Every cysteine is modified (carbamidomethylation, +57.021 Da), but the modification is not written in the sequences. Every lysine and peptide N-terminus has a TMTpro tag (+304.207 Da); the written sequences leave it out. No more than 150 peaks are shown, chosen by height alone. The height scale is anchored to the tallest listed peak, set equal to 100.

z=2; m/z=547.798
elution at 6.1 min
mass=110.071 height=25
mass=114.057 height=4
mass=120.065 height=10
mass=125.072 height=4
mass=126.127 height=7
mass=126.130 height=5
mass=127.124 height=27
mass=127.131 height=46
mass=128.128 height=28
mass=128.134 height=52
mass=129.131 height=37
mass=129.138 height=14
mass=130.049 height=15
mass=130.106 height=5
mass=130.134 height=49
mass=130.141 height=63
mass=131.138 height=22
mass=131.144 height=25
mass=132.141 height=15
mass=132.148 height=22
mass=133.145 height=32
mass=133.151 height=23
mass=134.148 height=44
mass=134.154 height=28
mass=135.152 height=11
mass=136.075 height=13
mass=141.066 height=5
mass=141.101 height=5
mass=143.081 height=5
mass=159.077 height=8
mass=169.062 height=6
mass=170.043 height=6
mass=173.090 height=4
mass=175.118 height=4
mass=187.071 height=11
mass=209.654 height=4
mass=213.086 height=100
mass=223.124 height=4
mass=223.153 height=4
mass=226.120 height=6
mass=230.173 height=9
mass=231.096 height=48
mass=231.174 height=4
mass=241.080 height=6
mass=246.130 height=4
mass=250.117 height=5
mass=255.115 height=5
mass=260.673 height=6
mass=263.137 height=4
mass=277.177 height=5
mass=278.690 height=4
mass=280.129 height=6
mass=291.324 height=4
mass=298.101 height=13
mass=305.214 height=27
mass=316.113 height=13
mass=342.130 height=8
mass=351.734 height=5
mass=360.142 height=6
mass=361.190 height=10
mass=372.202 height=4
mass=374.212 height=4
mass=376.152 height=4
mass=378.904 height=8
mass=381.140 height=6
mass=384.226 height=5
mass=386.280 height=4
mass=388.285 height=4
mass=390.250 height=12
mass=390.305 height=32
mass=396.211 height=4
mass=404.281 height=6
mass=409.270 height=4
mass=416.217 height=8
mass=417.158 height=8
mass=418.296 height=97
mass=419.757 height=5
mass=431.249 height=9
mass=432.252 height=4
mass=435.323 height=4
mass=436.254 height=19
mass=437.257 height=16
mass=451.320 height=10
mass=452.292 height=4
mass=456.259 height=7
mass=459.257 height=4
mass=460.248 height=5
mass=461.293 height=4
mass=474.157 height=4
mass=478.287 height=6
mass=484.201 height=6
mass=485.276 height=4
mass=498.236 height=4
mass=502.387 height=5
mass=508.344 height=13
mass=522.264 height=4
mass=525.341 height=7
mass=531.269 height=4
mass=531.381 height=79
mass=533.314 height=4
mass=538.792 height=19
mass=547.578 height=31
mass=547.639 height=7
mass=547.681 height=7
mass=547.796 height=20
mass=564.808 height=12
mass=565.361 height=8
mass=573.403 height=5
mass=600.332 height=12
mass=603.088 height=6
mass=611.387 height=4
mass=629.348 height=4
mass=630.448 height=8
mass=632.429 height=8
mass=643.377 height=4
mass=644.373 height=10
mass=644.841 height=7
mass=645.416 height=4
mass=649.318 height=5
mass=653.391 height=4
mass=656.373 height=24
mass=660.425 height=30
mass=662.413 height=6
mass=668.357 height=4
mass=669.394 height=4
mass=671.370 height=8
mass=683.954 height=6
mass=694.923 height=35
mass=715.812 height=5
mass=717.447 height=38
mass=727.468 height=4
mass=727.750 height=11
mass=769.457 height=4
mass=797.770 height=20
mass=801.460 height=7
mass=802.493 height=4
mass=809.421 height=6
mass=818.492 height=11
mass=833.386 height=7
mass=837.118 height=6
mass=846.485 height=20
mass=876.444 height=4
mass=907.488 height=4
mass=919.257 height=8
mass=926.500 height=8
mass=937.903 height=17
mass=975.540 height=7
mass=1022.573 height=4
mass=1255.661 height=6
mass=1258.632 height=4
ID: LLEGEET (high)
Modified residues: only the fixed ones
Formula: C41[13C]7H80N8[15N]2O18
Share of listed intensity explained: 54%
Backbone bonds with an ion: 6 of 6
Specificity: one end was not made by the enzyme
Stretches of unproven order: none
Peak identities: y1 = 120.065, reporter ion = 126.127, reporter ion = 126.130, reporter ion = 127.124, reporter ion = 127.131, reporter ion = 128.128, reporter ion = 128.134, reporter ion = 129.131, reporter ion = 129.138, reporter ion = 130.134, reporter ion = 130.141, reporter ion = 131.138, reporter ion = 131.144, reporter ion = 132.141, reporter ion = 132.148, reporter ion = 133.145, reporter ion = 133.151, reporter ion = 134.148, reporter ion = 134.154, reporter ion = 135.152, y2-H2O = 231.096, EGE-H2O internal = 298.101, intact tag = 305.214, EGE internal = 316.113, y3-H2O = 360.142, a1 = 390.305, y4-H2O = 417.158, b1 = 418.296, b2 = 531.381, parent-H2O(2+) = 538.792, parent(2+) = 547.796, a3 = 632.429, b3 = 660.425, b4 = 717.447, a5 = 818.492, b5 = 846.485, b6 = 975.540

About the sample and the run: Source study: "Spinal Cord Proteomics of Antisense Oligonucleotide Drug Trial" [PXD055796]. Material from Homo sapiens was analysed. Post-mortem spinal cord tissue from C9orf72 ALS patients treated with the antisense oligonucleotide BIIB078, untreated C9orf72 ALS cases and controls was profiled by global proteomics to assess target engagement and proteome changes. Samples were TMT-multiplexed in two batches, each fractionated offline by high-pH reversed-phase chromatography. Urea lysis, LysC/trypsin digestion, HLB desalting, TMT labelling with a pooled internal standard per batch, high-pH reversed-phase offline fractionation, nano C18 180-min gradient, data-dependent HCD MS/MS on Orbitrap Astral. Experimental condition: run type: fraction series; material: spinal cord tissue; extract: high-pH reversed-phase peptide fraction; fraction: 23. Digestion enzyme: trypsin. Spectra from Orbitrap Astral, fragmentation method HCD.